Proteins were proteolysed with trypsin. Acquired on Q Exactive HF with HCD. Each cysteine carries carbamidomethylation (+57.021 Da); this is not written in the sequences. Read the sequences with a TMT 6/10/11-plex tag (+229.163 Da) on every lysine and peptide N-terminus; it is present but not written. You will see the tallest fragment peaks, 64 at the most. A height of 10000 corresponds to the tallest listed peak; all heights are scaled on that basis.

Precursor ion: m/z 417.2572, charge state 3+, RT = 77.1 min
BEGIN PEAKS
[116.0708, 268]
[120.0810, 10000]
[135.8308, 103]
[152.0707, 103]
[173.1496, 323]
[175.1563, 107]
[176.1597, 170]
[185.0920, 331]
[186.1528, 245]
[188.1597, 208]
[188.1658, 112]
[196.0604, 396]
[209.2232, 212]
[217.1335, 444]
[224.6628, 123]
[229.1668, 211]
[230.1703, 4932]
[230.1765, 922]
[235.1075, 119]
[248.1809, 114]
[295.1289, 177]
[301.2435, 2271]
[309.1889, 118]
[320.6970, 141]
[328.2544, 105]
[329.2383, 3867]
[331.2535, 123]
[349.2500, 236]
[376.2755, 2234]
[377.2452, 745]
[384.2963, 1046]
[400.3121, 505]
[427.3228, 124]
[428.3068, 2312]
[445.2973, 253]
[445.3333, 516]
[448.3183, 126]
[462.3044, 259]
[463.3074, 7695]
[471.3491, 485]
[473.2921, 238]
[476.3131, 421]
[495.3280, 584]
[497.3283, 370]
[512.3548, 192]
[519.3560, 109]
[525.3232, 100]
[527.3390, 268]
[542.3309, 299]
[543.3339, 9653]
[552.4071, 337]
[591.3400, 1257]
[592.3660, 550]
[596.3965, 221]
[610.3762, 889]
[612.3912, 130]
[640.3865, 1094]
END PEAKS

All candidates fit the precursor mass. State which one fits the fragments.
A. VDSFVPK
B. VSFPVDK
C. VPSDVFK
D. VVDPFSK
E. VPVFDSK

Candidate D: VVDPFSK.

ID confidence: high, 99%
Ion assignments:
- 120.0810: F immonium
- 230.1703: whole tag
- 235.1075: internal FS
- 301.2435: a1
- 329.2383: b1
- 376.2755: y1
- 400.3121: a2
- 428.3068: b2
- 445.2973: y2-H2O
- 463.3074: y2
- 525.3232: b3-H2O
- 543.3339: b3
- 592.3660: y3-H2O
- 610.3762: y3
- 612.3912: a4
- 640.3865: b4